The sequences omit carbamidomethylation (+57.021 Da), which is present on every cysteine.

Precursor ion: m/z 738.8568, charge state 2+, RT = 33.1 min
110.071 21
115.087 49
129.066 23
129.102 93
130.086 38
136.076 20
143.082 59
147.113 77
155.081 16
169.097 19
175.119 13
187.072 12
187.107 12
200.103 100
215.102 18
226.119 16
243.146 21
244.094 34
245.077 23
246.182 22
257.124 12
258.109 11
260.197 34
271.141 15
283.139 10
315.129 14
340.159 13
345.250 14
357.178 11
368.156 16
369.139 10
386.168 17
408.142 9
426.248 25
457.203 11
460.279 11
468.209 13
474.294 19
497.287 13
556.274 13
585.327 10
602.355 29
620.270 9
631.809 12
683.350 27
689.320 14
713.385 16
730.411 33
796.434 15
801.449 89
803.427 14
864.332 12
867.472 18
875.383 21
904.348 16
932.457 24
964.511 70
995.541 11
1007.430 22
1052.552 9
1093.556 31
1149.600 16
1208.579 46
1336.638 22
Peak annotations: 147.113: y1 | 260.197: y2 | 460.279: y4 | 932.457: y8 | 631.809: y11^2+ | 689.320: y12^2+ | 215.102: b2 | 904.348: b8 | 129.102: y1-H2O | 130.086: y1-NH3 | 187.107: a2
Proposed peptide: VDSDKEDDIAELK
Probability: 99%
Mods: none
Chemical formula: C61H101N15O27
Matched intensity: 22%
Bond coverage: 7 of 12
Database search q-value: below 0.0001
From protein: Rap1 GTPase-GDP dissociation stimulator 1 (RAP1GDS1, G1TBU8)
Residues: 278-290
Precursor neutral mass: 1475.699 Da
Order taken from the database: S3-K5, E6-D8, A10-E11

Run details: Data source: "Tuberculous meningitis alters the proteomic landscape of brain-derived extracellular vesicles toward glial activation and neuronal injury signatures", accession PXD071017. The material is from Oryctolagus cuniculus. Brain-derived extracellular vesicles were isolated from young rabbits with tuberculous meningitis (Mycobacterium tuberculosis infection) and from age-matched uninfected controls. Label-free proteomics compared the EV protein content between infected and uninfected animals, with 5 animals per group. Cleaved with trypsin. Data were collected on Orbitrap Exploris 240.